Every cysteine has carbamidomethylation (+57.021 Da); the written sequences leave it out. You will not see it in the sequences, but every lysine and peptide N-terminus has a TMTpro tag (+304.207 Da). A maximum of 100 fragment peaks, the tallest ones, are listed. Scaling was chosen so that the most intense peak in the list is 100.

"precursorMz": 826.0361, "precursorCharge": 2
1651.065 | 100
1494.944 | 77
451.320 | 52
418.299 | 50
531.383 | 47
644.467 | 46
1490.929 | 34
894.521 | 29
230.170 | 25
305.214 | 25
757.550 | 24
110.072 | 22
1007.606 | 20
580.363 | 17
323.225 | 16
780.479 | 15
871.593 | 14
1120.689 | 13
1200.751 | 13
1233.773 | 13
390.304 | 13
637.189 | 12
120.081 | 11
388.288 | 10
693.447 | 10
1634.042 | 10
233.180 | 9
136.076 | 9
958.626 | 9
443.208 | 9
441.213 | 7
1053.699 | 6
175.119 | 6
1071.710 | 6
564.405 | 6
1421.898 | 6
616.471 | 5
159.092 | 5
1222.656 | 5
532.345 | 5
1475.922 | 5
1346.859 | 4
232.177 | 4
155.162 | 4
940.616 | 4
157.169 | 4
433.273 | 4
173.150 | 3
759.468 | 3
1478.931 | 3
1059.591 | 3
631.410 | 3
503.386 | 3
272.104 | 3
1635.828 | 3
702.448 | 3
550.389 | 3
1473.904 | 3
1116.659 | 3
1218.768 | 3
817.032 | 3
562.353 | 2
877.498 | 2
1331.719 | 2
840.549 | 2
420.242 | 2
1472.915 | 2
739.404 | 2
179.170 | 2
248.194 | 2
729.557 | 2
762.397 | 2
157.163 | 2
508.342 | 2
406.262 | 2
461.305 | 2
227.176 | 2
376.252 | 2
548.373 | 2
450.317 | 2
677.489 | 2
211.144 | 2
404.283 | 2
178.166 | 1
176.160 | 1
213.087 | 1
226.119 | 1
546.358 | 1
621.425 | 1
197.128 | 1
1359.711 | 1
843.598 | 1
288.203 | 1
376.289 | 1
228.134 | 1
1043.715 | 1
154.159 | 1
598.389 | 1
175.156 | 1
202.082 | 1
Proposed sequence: LLLINSLEK
Estimated confidence: very strong, 99%
Formula: C64[13C]14H137N13[15N]4O20 | Protein: Plexin-B1 isoform X1 (LOC107326289, A0A9F5J084) | Protein's organism: Python bivittatus
Labelled peaks: 202.082 is internal-NS | 227.176 is internal-LL | 228.134 is internal-IN | 305.214 is cleaved tag | 390.304 is a1 | 418.299 is b1 | 451.320 is y1 | 503.386 is a2 | 531.383 is b2 | 562.353 is y2-H2O | 580.363 is y2 | 616.471 is a3 | 644.467 is b3 | 693.447 is y3 | 729.557 is a4 | 757.550 is b4 | 780.479 is y4 | 817.032 is precursor-H2O^2+ | 843.598 is a5 | 871.593 is b5 | 877.498 is y5-NH3 | 894.521 is y5 | 940.616 is b6-H2O | 958.626 is b6 | 1007.606 is y6 | 1043.715 is a7 | 1053.699 is b7-H2O | 1071.710 is b7 | 1120.689 is y7 | 1200.751 is b8 | 1233.773 is y8 | 1651.065 is precursor

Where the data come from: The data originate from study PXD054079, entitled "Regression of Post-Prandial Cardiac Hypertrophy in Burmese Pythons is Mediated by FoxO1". Sample origin: Python bivittatus. The sample: material: heart ventricle tissue; mixed: pooled feeding timepoints (TMT multiplex). Proteolysis: trypsin. Spectra were acquired on Q Exactive HF-X. The software merged each recognised isotope cluster into one peak at charge 1.